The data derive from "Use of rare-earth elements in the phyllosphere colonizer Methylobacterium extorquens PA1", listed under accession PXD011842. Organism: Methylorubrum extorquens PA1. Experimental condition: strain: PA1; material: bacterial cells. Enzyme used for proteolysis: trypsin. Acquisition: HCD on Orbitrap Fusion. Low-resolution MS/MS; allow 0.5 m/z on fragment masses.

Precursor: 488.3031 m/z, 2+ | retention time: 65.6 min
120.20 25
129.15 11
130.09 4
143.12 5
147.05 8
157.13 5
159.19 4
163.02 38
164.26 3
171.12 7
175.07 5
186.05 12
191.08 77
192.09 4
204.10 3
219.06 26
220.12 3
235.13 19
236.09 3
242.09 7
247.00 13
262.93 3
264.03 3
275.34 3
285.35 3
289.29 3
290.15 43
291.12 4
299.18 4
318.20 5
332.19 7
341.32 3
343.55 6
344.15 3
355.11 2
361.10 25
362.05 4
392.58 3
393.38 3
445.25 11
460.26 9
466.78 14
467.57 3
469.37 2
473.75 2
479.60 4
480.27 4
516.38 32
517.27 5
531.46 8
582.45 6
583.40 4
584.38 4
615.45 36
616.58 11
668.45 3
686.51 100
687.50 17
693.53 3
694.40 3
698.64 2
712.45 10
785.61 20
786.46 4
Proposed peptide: (+43.01)-FVAVALGKK (highly likely)
Modified residues: carbamylation on the N-terminus | Share of listed intensity explained: 67% | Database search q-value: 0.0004 | Neutral mass: 974.592 Da | Order not fixed by the main ion series: none
Ion assignments: y1 147.05, y2 275.34, y3 332.19, y4 445.25, y5 516.38, y6 615.45, y7 686.51, y8 785.61, b1 191.08, b2 290.15, b3 361.10, b4 460.26, y1-H2O 129.15, y7-H2O 668.45, a1 163.02, F immonium 120.20, b3 iso1 362.05, y5 iso1 517.27, y6 iso1 616.58, y7 iso1 687.50, y8 iso1 786.46